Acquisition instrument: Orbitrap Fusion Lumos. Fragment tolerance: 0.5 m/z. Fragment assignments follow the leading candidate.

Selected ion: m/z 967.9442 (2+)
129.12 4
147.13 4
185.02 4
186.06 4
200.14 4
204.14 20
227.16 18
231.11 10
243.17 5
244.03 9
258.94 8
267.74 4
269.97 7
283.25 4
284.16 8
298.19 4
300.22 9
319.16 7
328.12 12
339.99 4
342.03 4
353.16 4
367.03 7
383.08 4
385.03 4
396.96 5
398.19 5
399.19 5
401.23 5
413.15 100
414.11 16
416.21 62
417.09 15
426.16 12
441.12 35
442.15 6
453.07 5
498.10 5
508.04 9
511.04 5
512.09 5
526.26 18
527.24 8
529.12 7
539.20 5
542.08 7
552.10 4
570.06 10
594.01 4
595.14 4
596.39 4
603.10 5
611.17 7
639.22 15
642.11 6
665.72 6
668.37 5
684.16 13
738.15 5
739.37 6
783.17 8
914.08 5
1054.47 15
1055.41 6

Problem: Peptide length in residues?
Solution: The peptide has 17 residues.

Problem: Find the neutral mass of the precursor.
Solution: (m/z − 1.00728) × 2 = 1933.874 Da.

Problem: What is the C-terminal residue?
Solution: Lysine (K).

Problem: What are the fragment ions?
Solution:
147.13 → y1+
204.14 → y2+
319.16 → y3+
416.21 → y4+
529.12 → y5+
1054.47 → y10+
426.16 → b3+
539.20 → b4+
668.37 → b5+
129.12 → y1-H2O+
399.19 → y4-NH3+
328.12 → b3-H3PO4+
441.12 → b4-H3PO4+
570.06 → b5-H3PO4+
684.16 → b6-H3PO4+
783.17 → b7-H3PO4+
231.11 → a2+
417.09 → y4+ isotope
442.15 → b4-H3PO4+ isotope
1055.41 → y10+ isotope

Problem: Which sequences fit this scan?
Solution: (pyro)-QFS(ph)LENVPEGELLPDGK
Estimated probability: 0.99

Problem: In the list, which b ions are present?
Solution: b3, b4 and b5.